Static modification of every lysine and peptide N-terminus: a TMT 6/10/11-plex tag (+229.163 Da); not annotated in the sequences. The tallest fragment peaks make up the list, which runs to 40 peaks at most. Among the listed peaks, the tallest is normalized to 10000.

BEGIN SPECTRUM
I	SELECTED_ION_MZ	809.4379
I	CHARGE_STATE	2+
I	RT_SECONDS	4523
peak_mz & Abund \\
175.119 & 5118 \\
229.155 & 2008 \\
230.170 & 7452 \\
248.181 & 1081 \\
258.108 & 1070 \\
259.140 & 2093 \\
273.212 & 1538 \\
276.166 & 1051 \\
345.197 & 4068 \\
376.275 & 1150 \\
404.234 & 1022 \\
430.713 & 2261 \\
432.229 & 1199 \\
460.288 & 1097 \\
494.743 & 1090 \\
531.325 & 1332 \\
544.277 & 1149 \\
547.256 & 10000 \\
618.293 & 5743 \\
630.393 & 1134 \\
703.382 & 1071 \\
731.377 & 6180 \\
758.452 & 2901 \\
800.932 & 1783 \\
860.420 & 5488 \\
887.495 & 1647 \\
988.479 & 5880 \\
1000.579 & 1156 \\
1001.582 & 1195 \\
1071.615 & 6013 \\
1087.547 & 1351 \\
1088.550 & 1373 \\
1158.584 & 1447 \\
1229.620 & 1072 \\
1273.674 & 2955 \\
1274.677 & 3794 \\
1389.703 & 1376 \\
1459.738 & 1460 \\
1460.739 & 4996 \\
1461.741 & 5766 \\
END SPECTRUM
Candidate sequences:
  DSDALEQVAALTR (near certain)
Calculated monoisotopic mass: 1616.8573 Da; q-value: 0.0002; Order not fixed by the main ion series: none
What each peak is:
ion	m/z
y1	175.119
y2	276.166
y4	460.288
y5	531.325
y6	630.393
y7	758.452
y8	887.495
y9	1000.579
y10	1071.615
y12	1273.674
b1	345.197
b2	432.229
b3	547.256
b4	618.293
b5	731.377
b6	860.420
b7	988.479
b8	1087.547
b9	1158.584
b10	1229.620
y2-NH3	259.140
a2	404.234
a5	703.382
internal EQ	258.108
intact tag	230.170
y9+i	1001.582
b8+i	1088.550
y12+i	1274.677

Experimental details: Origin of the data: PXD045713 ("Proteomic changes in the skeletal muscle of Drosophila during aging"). The sample material stems from Drosophila melanogaster. Sample details: run type: fraction series; strain: w1118; material: thorax (skeletal muscle), male; mixed conditions: age 1 week and 8 weeks; fraction: 11. Proteins were proteolysed with trypsin. Setup: Orbitrap Fusion, HCD.